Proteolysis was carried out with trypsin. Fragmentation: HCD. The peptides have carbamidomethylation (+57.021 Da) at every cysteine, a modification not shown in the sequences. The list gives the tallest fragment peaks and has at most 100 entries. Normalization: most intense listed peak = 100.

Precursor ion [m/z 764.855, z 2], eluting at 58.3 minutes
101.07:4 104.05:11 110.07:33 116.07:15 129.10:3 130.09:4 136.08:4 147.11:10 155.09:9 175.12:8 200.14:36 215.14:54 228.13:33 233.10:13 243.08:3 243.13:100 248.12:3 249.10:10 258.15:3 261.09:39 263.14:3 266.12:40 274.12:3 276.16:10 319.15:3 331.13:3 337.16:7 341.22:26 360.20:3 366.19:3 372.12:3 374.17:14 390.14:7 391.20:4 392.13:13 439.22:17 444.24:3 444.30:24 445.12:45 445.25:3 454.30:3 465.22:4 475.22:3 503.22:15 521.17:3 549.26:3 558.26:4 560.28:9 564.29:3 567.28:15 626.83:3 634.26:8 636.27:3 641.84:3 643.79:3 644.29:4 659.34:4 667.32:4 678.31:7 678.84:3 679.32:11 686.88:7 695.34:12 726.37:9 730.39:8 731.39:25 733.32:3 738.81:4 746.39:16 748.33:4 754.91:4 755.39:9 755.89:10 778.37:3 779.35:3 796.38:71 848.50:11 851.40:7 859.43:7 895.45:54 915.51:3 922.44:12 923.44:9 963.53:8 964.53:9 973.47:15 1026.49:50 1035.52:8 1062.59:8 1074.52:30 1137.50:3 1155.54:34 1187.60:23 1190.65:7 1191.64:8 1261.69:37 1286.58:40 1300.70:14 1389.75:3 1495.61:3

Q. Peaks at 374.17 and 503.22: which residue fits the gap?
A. Subtraction gives 129.05, which matches the residue mass of glutamate (E) (129.04).

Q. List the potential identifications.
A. LEMEMVTQQYEK (confidence 99%)

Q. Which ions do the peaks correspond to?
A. 101.07 imm Q, 104.05 imm M, 129.10 y1-H2O, 130.09 y1-NH3, 136.08 imm Y, 147.11 y1, 215.14 a2, 233.10 int EM-CO, 243.08 int EM-H2O, 243.13 b2, 258.15 y2-H2O, 261.09 int EM, 276.16 y2, 372.12 int EME-H2O, 374.17 b3, 390.14 int EME, 392.13 int MEM, 439.22 y3, 475.22 a4, 503.22 b4, 521.17 int EMEM, 549.26 y4-H2O, 567.28 y4, 634.26 b5, 643.79 y10++, 644.29 y10++ isotope, 678.31 y5-NH3, 695.34 y5, 778.37 y6-H2O, 779.35 y6-NH3, 796.38 y6, 895.45 y7, 1026.49 y8, 1155.54 y9, 1286.58 y10

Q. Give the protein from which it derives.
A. Transmembrane protein 266 (Tmem266, D3ZYW8), residues 217 to 228.

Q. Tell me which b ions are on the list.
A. b2, b3, b4 and b5.

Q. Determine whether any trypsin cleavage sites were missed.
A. Missed cleavages: none.